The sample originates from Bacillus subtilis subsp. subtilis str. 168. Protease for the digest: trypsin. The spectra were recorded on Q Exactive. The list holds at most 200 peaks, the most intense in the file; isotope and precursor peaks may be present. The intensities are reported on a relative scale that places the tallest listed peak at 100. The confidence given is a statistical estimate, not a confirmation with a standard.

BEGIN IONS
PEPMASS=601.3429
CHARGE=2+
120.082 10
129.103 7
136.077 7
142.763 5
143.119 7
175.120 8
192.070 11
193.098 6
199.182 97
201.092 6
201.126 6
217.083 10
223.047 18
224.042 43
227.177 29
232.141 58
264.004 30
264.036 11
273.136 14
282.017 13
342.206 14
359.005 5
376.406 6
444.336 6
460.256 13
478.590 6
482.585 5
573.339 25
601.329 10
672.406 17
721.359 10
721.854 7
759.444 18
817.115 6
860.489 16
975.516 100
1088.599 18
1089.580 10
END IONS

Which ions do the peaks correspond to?
175.12 is y1 +R | 232.14 is y2 +G | 460.26 is y4 +ID | 573.34 is y5 +I | 672.41 is y6 +V | 759.44 is y7 +S | 860.49 is y8 +T | 975.52 is y9 +D | 1088.60 is y10 +L | 227.18 is b2 +IL | 342.21 is b3 +D | 199.18 is a2 | 217.08 is internal DT

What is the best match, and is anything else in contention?
ILDTSVIIDGR 0.99

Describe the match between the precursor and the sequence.
The computed m/z is 601.3430; the error is therefore -0.1 ppm.

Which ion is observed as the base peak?
At m/z 975.516: y9, corresponding to the last 9 residues (DTSVIIDGR), charge 1+.

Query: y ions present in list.
y1, y2, y4, y5, y6, y7, y8, y9 and y10.